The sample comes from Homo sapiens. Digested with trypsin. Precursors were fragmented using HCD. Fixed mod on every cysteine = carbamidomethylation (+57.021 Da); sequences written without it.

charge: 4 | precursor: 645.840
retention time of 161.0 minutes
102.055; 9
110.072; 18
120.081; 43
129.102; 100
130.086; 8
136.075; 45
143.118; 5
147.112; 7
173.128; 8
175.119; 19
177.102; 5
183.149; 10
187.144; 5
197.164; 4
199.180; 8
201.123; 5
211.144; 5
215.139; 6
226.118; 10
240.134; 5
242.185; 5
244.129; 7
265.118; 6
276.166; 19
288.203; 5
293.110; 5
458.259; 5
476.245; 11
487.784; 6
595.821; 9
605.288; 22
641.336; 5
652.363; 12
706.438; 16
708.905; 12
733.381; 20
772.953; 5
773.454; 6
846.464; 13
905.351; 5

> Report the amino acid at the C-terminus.
Residue: arginine (R).

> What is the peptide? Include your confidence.
EDKYEEEIKILTDKLKEAETR
Confidence: 99%

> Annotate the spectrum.
136.075 is immonium Y | 605.288 is y5 | 733.381 is y6 | 276.166 is y2 | 175.119 is y1 | 846.464 is y7 | 652.363 is y11++ | 708.905 is y12++ | 476.245 is y4 | 102.055 is a1 | 595.821 is y10++ | 244.129 is int DK | 265.118 is int YE-CO | 215.139 is int LT | 773.454 is y13++ M+1 | 487.784 is y8++ | 293.110 is int YE | 641.336 is parent-H2O++++ | 187.144 is int LT-CO | 242.185 is int IK | 905.351 is b7-H2O | 772.953 is y13++ | 458.259 is int LTDK